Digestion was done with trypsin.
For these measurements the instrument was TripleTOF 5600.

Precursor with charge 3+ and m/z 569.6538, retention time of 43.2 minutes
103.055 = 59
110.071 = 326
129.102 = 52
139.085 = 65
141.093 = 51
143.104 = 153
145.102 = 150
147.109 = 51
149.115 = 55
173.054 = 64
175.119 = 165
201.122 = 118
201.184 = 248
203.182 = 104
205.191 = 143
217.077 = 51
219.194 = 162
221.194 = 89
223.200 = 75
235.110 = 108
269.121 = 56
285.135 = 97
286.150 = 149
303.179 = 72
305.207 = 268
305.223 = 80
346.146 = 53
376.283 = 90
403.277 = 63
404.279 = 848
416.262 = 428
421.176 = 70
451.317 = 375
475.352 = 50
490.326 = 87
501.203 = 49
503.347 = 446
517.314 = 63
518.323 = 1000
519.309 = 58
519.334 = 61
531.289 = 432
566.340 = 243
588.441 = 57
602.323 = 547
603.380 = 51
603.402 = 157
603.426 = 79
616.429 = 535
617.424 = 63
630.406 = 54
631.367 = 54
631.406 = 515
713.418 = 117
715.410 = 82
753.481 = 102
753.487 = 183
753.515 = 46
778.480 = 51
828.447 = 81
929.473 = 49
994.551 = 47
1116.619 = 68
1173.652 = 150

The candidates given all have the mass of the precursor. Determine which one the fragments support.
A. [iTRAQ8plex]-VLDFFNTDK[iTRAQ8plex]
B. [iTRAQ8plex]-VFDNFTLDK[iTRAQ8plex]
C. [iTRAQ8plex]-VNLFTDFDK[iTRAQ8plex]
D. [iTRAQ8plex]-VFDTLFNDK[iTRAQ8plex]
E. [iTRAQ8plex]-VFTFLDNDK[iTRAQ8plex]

[iTRAQ8plex]-VNLFTDFDK[iTRAQ8plex], listed as C.

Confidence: secure
What each peak is: 376.283 a1 | 404.279 b1 | 451.317 y1 | 490.326 a2 | 518.323 b2 | 566.340 y2 | 603.402 a3 | 631.406 b3 | 713.418 y3 | 778.480 b4 | 828.447 y4 | 929.473 y5 | 994.551 b6